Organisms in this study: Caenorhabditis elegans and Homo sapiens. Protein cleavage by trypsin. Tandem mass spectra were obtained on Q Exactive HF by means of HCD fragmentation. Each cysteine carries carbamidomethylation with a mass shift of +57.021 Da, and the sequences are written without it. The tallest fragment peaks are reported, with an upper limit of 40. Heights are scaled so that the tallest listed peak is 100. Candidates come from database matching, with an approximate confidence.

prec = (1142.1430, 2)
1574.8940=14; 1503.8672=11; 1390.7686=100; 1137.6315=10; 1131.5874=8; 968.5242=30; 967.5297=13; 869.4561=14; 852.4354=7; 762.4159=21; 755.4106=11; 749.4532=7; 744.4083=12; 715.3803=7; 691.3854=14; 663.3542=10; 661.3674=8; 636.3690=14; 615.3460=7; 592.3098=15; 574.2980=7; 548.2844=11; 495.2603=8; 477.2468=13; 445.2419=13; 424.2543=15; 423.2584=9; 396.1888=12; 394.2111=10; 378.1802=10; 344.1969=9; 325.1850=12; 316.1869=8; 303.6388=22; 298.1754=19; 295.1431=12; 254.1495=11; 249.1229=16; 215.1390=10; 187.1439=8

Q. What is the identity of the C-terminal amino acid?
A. Lysine [K].

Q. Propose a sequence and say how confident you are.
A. TLTFFVALPGVAVSMLNVYLK
ID confidence: high, 99%
Also possible: none in contention

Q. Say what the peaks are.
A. [(1390.7686, "y13"), (762.4159, "b7-H2O"), (298.1754, "b3-H2O"), (249.1229, "int TF"), (592.3098, "b5-H2O"), (424.2543, "int PGVAV"), (1574.8940, "y15"), (636.3690, "y5"), (691.3854, "b6-H2O"), (967.5297, "y8"), (445.2419, "b4-H2O"), (295.1431, "int FF"), (396.1888, "int TFF"), (325.1850, "int PGVA"), (254.1495, "int PGV"), (1503.8672, "y14"), (394.2111, "int FFV"), (378.1802, "int TFF-H2O"), (215.1390, "b2"), (1137.6315, "y10"), (423.2584, "y3"), (495.2603, "int TFFV"), (316.1869, "b3"), (187.1439, "a2"), (749.4532, "y6")]

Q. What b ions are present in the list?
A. b2 and b3.

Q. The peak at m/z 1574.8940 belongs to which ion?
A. The ion observed at m/z 1574.8940 is y15. It represents the last 15 residues (ALPGVAVSMLNVYLK), charge 1+.